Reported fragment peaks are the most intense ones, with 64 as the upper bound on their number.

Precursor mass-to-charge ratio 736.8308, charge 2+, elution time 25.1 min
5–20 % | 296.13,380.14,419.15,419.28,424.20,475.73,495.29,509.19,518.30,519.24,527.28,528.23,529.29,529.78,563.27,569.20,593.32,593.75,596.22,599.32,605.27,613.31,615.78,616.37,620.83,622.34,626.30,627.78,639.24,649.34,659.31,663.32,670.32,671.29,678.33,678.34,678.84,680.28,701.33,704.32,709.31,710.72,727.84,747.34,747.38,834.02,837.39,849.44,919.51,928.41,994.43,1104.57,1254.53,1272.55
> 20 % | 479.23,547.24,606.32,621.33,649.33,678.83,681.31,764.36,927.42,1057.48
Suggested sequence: ISSEEYN[+0.9840]GINAM[+15.9949]K
Conf.: secure, 98%
Modified residues: deamidation on N7 and oxidation on M12
Monoisotopic mass: 1471.6501 Da
Matched intensity: 34%
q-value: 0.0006
Protein match: Gelsolin-like domain-containing protein (NEF87_004102, A0ABY6HY72)
Protein positions: 124-136
Residues whose order the peaks leave open: S3-E5, G8-I9, N10-K13
Identified fragments:
479.23 y(4)
509.19 SEEY internal
528.23 b(5)-H2O
627.78 y(11)-H2O²⁺
649.34 y(6)
671.29 y(12)-H2O²⁺
680.28 y(12)²⁺
681.31 a(6)
709.31 b(6)
747.34 y(7)-NH3
764.36 y(7)
927.42 y(8)
994.43 b(9)
1254.53 y(11)-H2O
1272.55 y(11)

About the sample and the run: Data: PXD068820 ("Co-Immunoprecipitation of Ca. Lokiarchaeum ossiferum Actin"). Sample organism: Candidatus Lokiarchaeum ossiferum. Conditions of this sample: material: formaldehyde-crosslinked cell lysate; treatment: anti-Lokiactin antibody pull-down; extract: immunoprecipitation, on-bead digest. Digestion: trypsin. The experiment used timsTOF HT as its mass spectrometer.